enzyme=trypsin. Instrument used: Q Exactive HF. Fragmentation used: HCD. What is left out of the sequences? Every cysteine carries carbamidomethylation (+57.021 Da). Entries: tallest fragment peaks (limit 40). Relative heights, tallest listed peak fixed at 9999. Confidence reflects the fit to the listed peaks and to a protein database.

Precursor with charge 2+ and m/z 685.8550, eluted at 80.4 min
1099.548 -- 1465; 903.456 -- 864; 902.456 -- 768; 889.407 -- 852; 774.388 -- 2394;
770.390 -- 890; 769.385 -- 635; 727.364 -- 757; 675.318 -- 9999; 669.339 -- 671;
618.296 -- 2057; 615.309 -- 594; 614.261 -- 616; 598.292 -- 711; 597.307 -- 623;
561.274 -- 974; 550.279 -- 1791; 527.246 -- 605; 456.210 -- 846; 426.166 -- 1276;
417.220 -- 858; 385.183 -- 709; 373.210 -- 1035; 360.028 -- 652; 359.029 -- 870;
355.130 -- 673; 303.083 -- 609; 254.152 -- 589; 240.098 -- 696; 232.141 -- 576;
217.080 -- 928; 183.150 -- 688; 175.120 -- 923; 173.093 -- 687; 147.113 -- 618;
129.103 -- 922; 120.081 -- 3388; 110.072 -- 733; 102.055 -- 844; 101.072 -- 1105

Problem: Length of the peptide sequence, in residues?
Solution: Number of residues: 12.

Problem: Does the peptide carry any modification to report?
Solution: No.

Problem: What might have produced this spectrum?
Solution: ATVPICQDIPEK (prob. 0.99)

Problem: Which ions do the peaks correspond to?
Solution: 101.07 (imm Q), 102.06 (imm E), 129.10 (y_1-H2O), 147.11 (y_1), 173.09 (b_2), 254.15 (b_3-H2O), 373.21 (y_3), 550.28 (y_9++), 770.39 (b_7), 889.41 (y_7), 1099.55 (y_9)
Another precursor seems to contribute: QTTAAAAATFSEQVGGGSGGAGR [z=3] - 175.12 (y_1), 232.14 (y_2), 417.22 (y_5), 561.27 (y_7), 615.31 (b_7), 618.30 (y_8), 675.32 (y_9), 774.39 (y_10)